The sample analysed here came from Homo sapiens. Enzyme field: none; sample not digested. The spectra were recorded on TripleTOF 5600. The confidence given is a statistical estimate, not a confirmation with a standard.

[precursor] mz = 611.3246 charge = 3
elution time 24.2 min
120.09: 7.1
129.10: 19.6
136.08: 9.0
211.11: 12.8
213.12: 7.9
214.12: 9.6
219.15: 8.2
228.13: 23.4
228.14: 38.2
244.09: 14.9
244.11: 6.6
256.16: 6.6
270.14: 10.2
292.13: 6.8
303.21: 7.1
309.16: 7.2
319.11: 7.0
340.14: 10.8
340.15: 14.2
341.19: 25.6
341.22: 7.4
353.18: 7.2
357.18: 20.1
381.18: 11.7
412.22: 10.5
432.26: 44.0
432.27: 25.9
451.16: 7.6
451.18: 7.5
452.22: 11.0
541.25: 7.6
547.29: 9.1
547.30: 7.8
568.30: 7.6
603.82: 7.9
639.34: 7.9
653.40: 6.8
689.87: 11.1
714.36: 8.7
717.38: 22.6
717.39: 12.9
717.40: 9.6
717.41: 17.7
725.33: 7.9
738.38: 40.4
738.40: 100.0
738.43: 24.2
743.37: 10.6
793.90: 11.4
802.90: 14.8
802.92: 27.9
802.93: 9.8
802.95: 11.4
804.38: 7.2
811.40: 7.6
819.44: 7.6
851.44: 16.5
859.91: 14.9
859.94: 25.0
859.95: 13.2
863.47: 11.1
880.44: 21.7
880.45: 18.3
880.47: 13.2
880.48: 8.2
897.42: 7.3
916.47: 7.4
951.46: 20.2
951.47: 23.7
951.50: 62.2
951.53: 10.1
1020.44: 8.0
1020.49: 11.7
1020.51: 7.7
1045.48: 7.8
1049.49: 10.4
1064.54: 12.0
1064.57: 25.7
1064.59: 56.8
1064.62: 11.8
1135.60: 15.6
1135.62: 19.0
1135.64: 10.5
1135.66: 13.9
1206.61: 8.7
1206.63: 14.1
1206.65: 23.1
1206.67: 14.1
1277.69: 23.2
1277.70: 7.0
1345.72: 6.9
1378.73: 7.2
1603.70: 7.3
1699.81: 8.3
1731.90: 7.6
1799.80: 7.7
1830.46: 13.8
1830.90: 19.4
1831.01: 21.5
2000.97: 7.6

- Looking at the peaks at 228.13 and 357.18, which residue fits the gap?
  A difference of 129.05 is observed; it matches glutamate (E), residue mass 129.04.

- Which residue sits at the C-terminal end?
  Glutamate, symbol E.

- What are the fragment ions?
  y3 432.26
y4 547.29
y6 717.39
y7 880.45
y8 951.50
y9 1064.57
y10 1135.62
y10++ 568.30
y11 1206.65
y11++ 603.82
y12 1277.69
y12++ 639.34
y13 1378.73
y13++ 689.87
y14++ 738.40
y15++ 802.92
y16++ 859.94
b2 228.13
b3 357.18
y15-H2O++ 793.90
y16-NH3++ 851.44
b2-NH3 211.11
b3-NH3 340.15
b9-H2O 863.47
int(AAA) 214.12
int(PTAAA) 412.22

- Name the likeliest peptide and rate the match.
  INEPTAAAIAYGLDKRE (0.99)

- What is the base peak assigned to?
  The identity of the m/z 738.40 peak is y14++: the last 14 residues (PTAAAIAYGLDKRE), charge 2+.

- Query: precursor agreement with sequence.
  A theoretical m/z of 611.3231 puts the error at +2.4 ppm.

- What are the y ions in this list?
  y3, y4, y6, y7, y8, y9, y10, y11, y12, y13, y14, y15 and y16.

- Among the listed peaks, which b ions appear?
  b2 and b3.